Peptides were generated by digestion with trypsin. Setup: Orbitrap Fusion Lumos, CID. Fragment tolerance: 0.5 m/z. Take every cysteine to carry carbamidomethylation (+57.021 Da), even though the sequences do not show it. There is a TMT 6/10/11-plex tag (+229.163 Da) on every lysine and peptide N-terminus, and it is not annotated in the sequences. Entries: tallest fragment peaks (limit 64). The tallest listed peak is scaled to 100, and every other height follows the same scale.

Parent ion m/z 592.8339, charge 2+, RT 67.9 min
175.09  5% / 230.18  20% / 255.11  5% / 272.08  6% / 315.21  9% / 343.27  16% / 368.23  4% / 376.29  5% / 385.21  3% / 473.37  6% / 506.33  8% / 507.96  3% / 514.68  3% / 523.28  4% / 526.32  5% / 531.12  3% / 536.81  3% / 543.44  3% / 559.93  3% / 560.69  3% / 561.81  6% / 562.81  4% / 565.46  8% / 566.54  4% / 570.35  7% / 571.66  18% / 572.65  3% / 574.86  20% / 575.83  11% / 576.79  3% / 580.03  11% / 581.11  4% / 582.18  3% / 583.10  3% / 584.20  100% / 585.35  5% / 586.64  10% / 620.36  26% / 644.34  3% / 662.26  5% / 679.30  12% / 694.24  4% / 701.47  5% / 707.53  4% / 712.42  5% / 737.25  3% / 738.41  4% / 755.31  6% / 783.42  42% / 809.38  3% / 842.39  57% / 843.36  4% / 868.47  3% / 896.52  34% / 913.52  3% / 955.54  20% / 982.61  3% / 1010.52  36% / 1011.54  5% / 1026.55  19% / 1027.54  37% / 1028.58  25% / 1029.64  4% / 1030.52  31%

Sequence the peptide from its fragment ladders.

The neutral mass of the precursor (m/z 592.8339, 2+) is 1183.653 Da.

y ions in order from the C-terminus, measured from water plus a proton (19.018):
y1 175.09: +156.07 = R
y? 565.46: +390.37 = an unassigned stretch
y? 679.30: +113.84 = N
y? 842.39: +163.09 = Y
Between the last y ion and the whole peptide (MH+): 342.27 = L/I with the terminal +229.16

b ions, from the N-terminus, starting at a proton (1.007):
b1 343.27: +342.26 = L/I with the terminal +229.16
b2 506.33: +163.06 = Y
b3 620.36: +114.03 = N
b4 783.42: +163.06 = Y
b5 896.52: +113.10 = L/I
b6 1010.52: +114.00 = N
Delta (MH+ - H2O - last b): 156.13 = R

IYNYLNR is the matched peptide, and its calculated mass is 1183.655 Da. Caveat: nothing in these steps tells L from I.

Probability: 99%
Identified fragments: {"175.09": "y1", "565.46": "y4", "679.30": "y5", "842.39": "y6", "343.27": "b1", "506.33": "b2", "620.36": "b3", "783.42": "b4", "896.52": "b5", "1010.52": "b6", "272.08": "y2-NH3", "385.21": "y3-NH3", "662.26": "y5-NH3", "315.21": "a1", "868.47": "a5", "584.20": "precursor-H2O(2+)", "566.54": "y4 isotope", "843.36": "y6 isotope", "1011.54": "b6 isotope"}